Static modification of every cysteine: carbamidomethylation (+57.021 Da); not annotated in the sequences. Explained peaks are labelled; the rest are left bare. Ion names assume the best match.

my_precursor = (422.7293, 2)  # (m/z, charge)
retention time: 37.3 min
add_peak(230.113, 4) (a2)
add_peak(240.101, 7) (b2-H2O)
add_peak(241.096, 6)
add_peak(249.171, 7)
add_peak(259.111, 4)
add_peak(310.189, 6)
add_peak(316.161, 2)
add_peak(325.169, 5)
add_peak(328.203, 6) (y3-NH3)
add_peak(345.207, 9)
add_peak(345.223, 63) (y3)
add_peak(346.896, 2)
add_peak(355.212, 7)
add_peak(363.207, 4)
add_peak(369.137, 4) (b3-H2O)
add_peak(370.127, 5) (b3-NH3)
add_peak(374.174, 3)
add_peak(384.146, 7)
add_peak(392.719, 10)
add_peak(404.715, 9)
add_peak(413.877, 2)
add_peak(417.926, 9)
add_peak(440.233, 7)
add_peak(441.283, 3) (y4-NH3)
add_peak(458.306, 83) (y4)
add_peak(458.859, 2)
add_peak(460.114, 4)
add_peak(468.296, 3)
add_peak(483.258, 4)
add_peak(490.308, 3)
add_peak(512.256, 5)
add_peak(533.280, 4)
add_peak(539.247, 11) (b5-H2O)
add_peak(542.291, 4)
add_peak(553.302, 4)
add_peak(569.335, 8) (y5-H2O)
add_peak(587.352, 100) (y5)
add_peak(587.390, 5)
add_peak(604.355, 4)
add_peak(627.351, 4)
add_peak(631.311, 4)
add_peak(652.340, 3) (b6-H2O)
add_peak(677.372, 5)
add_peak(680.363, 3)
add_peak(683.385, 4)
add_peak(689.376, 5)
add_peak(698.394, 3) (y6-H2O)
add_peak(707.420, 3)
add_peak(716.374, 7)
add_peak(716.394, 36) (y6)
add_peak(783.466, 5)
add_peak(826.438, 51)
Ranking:
  QEEIGLR, probability 98%
PTMs: none
Elemental formula: C35H61N11O13
Share of listed intensity explained: 59%
Bond coverage: 4 of 6
Residues the ladder does not order: G5-R7

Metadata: The sample derives from Flavobacterium johnsoniae. The study asks what the TamA-like lipoprotein TamL does in the Bacteroidota Flavobacterium johnsoniae, using an IPTG-controlled TamL depletion strain. Cells were grown with IPTG (TamL expressed) or without it (TamL depleted), and outer membrane fractions and outer membrane vesicles were compared by label-free proteomics, with lipidomics and pull-downs as further analyses. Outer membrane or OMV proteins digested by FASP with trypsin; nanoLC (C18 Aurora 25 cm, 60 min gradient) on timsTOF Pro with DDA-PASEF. The sample: medium: CYE medium. The peptides come from proteins digested with trypsin. Instrument: timsTOF Pro.